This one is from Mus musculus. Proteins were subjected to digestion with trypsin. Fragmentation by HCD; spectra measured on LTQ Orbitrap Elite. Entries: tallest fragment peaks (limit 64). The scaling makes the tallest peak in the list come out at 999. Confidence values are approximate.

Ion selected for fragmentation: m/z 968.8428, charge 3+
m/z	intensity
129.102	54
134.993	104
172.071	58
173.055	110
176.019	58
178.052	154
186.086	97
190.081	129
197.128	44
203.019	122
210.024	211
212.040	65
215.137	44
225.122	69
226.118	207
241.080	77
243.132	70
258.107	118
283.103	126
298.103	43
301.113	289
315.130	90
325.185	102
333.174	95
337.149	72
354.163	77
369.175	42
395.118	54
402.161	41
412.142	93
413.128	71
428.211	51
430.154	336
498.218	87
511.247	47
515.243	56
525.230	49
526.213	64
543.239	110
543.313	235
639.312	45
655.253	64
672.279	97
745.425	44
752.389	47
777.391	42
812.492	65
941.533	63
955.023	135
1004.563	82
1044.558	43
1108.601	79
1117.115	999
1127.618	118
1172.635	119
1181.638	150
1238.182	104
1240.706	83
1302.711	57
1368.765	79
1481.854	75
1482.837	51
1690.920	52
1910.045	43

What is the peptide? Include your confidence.
DGQELEPQVGEQLLQLWERLPLGEK, probability 99%

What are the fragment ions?
y19^2 at 1117.12; b4 at 430.15; b3 at 301.11; y5 at 543.31; internal PQ at 226.12; y20^2 at 1181.64; y16^2 at 955.02; b3-H2O at 283.10; y20-H2O^2 at 1172.64; internal QE at 258.11; y9 at 1127.62; b5 at 543.24; b2 at 173.06; y21^2 at 1238.18; internal PQV at 325.19; internal GQ at 186.09; b6 at 672.28; y3 at 333.17; b4-H2O at 412.14; internal GQE at 315.13; y10 at 1240.71; y17^2 at 1004.56; y19-NH3^2 at 1108.60; y11 at 1368.77; y12 at 1481.85; b4-NH3 at 413.13; internal EL at 243.13; internal EL-H2O at 225.12; y7 at 812.49; b5-NH3 at 526.21; b6-NH3 at 655.25; y8 at 941.53; y22^2 at 1302.71; a5 at 515.24; y1-H2O at 129.10; internal GQEL at 428.21; b5-H2O at 525.23; internal PQVGE at 511.25; internal EL-CO at 215.14; a4 at 402.16

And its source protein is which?
3'-5' RNA helicase YTHDC2 (Ythdc2, B2RR83), residues 1417 to 1441.